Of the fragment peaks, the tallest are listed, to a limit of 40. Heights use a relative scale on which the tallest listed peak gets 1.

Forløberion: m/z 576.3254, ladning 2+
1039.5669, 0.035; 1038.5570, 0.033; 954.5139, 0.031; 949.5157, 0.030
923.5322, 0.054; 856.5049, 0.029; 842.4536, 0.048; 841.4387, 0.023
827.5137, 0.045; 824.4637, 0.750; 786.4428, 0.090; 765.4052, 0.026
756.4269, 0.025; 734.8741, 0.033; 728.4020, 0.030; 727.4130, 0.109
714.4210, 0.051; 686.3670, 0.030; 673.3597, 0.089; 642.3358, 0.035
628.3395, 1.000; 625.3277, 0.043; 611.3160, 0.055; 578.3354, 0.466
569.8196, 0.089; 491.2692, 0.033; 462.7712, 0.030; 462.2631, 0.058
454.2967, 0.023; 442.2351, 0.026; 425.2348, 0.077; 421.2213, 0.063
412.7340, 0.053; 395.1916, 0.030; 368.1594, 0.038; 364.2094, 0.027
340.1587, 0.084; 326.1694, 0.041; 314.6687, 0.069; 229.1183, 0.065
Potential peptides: {"IDVPVPEVQR": 0.99}
Mods: none
Molecular formula: C51H86N14O16
Calculated monoisotopic mass: 1150.6346 Da
Error: +1.4 ppm
Intensity explained: 61%
Bond coverage: 5 of 9
Order not shown by the fragments: P6-R10
Explained peaks: {"628.3395": "y5+", "824.4637": "y7+", "727.4130": "y6+", "425.2348": "b4+", "314.6687": "y5++", "229.1183": "b2+", "462.2631": "y8++", "611.3160": "y5-NH3+", "923.5322": "y8+", "412.7340": "y7++", "326.1694": "internal VPE", "1039.5669": "y9+ isotope", "1038.5570": "y9+", "364.2094": "y6++"}

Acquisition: Sample origin: Homo sapiens. Digestion protease: trypsin.